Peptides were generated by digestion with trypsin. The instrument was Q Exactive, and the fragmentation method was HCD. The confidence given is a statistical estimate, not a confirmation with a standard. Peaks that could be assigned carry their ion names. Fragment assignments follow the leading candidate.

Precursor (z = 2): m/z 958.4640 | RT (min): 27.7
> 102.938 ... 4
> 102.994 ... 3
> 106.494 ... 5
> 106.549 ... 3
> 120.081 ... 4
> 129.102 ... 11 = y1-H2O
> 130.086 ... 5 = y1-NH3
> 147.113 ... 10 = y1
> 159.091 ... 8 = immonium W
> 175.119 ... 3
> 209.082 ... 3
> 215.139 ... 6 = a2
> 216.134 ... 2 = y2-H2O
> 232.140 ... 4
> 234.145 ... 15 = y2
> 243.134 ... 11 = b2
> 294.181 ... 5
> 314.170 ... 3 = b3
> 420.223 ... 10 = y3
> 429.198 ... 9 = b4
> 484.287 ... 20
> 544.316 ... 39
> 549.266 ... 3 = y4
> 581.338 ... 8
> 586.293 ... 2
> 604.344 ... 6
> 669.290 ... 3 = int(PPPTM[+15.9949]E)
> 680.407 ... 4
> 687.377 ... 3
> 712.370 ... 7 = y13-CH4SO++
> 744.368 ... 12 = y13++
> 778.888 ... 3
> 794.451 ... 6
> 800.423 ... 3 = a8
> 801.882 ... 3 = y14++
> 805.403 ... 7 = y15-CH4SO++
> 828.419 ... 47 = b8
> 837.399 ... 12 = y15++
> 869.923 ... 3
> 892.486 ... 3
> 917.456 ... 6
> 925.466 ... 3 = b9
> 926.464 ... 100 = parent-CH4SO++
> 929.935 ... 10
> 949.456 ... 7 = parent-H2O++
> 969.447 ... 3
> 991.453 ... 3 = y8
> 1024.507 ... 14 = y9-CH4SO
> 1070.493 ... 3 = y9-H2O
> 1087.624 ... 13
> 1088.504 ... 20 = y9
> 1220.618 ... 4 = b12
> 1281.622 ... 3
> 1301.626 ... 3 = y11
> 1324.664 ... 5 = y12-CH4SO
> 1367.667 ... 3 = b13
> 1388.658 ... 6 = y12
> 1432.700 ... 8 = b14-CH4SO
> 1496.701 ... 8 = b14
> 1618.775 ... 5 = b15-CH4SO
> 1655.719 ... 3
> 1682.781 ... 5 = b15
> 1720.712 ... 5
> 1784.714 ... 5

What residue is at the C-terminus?
Residue: lysine (K).

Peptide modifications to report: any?
The answer is yes: oxidation on M13.

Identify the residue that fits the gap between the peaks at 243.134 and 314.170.
The residue matching the gap of 71.036 is alanine (A), residue mass 71.037.

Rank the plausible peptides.
LEADVSGRPPPTM[+15.9949]EWSK
Confidence in the match: secure, 99%
Other contenders: none close

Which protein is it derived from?
Titin (TTN, Q8WZ42), residues 22408 to 22424.

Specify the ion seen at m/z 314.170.
Assignment for m/z 314.170: b3, i.e. the first 3 residues (LEA), charge 1+.

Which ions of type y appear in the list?
y1, y2, y3, y4, y8, y9, y11, y12, y13, y14 and y15.

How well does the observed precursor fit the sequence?
The calculated m/z is 958.4646, so the error is -0.6 ppm.